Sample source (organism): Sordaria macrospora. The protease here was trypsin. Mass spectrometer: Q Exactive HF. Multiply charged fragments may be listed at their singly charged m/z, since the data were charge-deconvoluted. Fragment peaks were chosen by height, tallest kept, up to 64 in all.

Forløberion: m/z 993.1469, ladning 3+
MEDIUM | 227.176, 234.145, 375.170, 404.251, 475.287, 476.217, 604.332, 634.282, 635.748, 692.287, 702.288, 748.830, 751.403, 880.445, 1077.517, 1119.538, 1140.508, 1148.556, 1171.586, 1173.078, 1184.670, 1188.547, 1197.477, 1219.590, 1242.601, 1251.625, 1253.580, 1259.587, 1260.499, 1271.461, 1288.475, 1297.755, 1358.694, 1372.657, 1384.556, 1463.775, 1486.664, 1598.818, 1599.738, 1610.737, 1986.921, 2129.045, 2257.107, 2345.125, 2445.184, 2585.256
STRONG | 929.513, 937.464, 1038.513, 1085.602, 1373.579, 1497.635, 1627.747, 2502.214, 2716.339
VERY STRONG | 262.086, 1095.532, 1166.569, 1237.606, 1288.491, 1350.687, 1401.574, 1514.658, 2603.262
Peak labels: {"IL internal": 227.176, "y2": 234.145, "b2": 262.086, "b3": 375.170, "y4": 404.251, "y5": 475.287, "b4": 476.217, "y6": 604.332, "b6": 634.282, "y7": 751.403, "y8": 880.445, "y9": 937.464, "y10": 1038.513, "y11-H2O": 1077.517, "y11": 1095.532, "y12-H2O": 1148.556, "y12": 1166.569, "y13-H2O": 1219.590, "y13": 1237.606, "y25-H2O++": 1242.601, "a12": 1260.499, "b12-NH3": 1271.461, "b12": 1288.491, "y14": 1350.687, "a13": 1373.579, "b13-NH3": 1384.556, "b13": 1401.574, "y15": 1463.775, "a14": 1486.664, "b14-NH3": 1497.635, "b14": 1514.658, "a15": 1599.738, "b15": 1627.747, "y21": 2129.045, "y22": 2257.107, "y24": 2445.184, "y25": 2502.214, "y26-H2O": 2585.256, "y26": 2603.262, "y27": 2716.339}
Putative IDs:
#1 NM(+15.99)ITGTSQADC(+57.02)AILIIAAGTGEFEAGISK with a sodium ion in place of a proton (+21.982 Da); the site is not settled, probability 90%
Observed mass: 2976.419 Da